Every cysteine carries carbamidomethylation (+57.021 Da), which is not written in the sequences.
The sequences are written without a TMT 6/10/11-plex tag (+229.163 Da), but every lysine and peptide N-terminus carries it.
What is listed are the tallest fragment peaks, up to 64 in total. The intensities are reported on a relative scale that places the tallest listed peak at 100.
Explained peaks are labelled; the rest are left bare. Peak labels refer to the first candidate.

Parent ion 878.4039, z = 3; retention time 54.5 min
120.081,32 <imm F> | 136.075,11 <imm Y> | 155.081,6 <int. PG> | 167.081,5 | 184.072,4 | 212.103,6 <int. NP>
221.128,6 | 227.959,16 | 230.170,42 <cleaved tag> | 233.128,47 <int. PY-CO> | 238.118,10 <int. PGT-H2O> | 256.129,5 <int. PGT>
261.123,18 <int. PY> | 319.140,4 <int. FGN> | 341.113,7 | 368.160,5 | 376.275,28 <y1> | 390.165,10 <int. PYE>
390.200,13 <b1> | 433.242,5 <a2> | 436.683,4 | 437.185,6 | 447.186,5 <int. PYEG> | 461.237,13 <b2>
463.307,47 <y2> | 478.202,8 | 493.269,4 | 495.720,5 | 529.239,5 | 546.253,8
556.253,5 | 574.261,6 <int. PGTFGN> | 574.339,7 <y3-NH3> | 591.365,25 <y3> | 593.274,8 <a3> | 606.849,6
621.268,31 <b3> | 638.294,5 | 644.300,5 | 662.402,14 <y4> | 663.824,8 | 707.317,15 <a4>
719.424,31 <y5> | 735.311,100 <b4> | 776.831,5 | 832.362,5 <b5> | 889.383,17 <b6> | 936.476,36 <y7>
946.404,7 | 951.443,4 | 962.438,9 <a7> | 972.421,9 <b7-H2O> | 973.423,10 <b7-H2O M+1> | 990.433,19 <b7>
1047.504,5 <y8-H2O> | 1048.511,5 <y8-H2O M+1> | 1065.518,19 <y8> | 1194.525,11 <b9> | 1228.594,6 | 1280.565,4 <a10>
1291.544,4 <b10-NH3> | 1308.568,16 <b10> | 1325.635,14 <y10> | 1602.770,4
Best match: CACNPGTFGNPYEGCGAQSK 0.99
Mods: only the fixed ones; Molecular formula: C104[13C]8H171N29[15N]2O36S3; Matched intensity: 84%; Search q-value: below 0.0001; Protein: Dumpy, isoform Q (dpy, M9PB30); Protein positions: 1375-1394

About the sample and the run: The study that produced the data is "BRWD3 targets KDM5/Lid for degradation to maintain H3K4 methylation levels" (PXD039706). Organism(s): Drosophila melanogaster. Sample details: material: embryos; time: 18-24 h after egg laying; extract: anti-HA immunoprecipitation; mixed conditions: BRWD3-HA IP and Oregon-R control IP, 3 replicates each. Digestion was done with trypsin. Run on Orbitrap Fusion, fragmented with HCD.